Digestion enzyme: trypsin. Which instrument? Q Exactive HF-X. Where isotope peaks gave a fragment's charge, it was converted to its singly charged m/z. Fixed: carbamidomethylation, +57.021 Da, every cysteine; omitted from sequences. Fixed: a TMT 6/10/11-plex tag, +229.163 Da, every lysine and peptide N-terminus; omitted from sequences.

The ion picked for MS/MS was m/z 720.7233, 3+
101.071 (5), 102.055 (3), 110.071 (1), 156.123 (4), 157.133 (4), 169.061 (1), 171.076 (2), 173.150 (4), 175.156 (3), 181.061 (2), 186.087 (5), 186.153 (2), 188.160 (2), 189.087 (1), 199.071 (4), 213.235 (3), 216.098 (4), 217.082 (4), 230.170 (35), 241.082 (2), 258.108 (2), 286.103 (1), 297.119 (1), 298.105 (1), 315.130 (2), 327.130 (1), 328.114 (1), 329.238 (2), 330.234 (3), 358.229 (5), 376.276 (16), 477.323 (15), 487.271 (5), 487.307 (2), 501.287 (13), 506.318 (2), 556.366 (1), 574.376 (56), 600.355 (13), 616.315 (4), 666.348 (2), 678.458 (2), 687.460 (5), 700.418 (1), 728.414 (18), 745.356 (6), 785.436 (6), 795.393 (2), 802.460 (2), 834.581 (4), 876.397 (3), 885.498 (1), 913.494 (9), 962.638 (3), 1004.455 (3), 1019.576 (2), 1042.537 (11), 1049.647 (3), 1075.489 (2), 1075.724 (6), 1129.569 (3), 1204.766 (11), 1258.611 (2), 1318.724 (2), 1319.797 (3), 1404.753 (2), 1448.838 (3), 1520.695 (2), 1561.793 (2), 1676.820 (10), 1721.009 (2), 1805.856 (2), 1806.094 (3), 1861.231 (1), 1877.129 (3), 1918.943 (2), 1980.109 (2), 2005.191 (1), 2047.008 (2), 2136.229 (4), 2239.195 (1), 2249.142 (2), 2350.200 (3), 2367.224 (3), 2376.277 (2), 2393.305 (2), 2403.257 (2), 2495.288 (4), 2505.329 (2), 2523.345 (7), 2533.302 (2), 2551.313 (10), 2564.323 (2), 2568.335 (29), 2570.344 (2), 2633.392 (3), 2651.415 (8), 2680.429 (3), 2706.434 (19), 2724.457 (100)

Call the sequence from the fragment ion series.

Neutral mass 2159.148 Da (precursor m/z 720.7233, 3+).

y series, C-terminal residue first, counted from water plus a proton (19.018):
y1 376.276: +357.258 = K(+229.16)
y2 477.323: +101.047 = T
y3 574.376: +97.053 = P
y4 687.460: +113.084 = L/I
Difference between MH+ and the last y ion: 1472.70 = unidentified residues

b-ion series, N-terminus onward, starting at 1.007 (a proton):
b1 329.238: +328.231 = V with the terminal +229.16
b3 501.287: +172.049 = a gap (could be D + G, in either order)
b4 600.355: +99.068 = V
b5 728.414: +128.059 = Q
b6 785.436: +57.022 = G
b7 913.494: +128.058 = Q
b8 1042.537: +129.043 = E
b9 1129.569: +87.032 = S
b10 1258.611: +129.042 = E

Between the cleavages of b 1258.611 and y 687.460, by the precursor mass: 215.09 = a gap (could be N + T, or Q + S, in either order)

Combined: V[172.049 Da]VQGQESE[215.09 Da]LPTK. These steps give only the mass of each gap. Leu and Ile weigh the same, so both are written L.

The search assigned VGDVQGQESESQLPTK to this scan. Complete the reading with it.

172.049 = GD (calculated 172.048)
215.09 = SQ (calculated 215.091)
The peptide's calculated mass is 2159.148 Da.

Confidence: near certain
Interpreted peaks:
- imm Q, 101.071
- imm E, 102.055
- cleaved tag, 230.170
- internal GQE-H2O, 297.119
- internal GQE, 315.130
- b1, 329.238
- y1, 376.276
- y2, 477.323
- b3, 501.287
- y3-H2O, 556.366
- y3, 574.376
- b4, 600.355
- y4, 687.460
- a5, 700.418
- b5, 728.414
- b6, 785.436
- a7, 885.498
- b7, 913.494
- b8, 1042.537
- b9, 1129.569
- b10, 1258.611